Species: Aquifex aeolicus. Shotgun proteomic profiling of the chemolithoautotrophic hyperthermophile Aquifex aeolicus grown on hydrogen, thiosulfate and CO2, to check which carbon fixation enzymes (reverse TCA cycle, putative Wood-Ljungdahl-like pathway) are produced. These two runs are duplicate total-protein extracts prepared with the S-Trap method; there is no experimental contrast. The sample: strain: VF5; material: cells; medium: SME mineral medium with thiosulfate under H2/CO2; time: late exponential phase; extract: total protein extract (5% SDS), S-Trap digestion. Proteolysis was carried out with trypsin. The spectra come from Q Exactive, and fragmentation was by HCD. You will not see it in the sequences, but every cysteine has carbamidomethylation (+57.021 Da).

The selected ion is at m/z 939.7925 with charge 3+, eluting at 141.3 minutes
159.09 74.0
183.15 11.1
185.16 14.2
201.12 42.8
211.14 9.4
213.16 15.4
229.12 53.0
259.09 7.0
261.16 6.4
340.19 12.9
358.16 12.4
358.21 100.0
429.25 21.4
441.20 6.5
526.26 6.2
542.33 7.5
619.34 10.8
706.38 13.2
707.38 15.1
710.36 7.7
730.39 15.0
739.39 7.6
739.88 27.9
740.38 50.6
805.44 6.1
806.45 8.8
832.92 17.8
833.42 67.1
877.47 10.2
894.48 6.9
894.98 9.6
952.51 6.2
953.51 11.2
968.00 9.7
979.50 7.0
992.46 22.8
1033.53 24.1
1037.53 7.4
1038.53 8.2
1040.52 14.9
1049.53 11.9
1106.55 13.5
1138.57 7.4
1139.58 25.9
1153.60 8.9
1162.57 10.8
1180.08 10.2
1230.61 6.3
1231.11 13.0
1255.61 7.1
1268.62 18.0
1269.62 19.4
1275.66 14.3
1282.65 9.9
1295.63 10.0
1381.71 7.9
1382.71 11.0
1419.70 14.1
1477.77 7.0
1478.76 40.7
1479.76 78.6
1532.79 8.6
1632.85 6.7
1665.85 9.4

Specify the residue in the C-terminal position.
Lysine (K).

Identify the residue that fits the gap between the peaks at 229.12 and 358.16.
The observed gap, 129.04, agrees with the residue mass of glutamate (E), 129.04.

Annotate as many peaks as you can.
201.12 a2; 229.12 b2; 261.16 y3; 358.16 b3; 358.21 y4; 429.25 y5; 441.20 b4-18; 542.33 y6; 710.36 y13(2+); 730.39 y8; 877.47 y9; 894.48 y17(2+); 968.00 y18(2+); 1040.52 y10; 1049.53 y19(2+); 1106.55 y20(2+); 1153.60 y11; 1180.08 y21(2+); 1230.61 y22(2+); 1231.11 y22(2+) M+1; 1282.65 y12; 1419.70 y13; 1532.79 y14

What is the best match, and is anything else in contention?
VEETFNYM(ox)GVVLHELYFGMLAPGGK - 99%

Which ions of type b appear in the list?
b2 and b3.

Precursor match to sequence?
Theoretical m/z = 939.7924, thus error = +0.1 ppm.

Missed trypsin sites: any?
No.

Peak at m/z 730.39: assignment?
The peak at m/z 730.39 is the ion y8, which here means the last 8 residues (GMLAPGGK), charge 1+.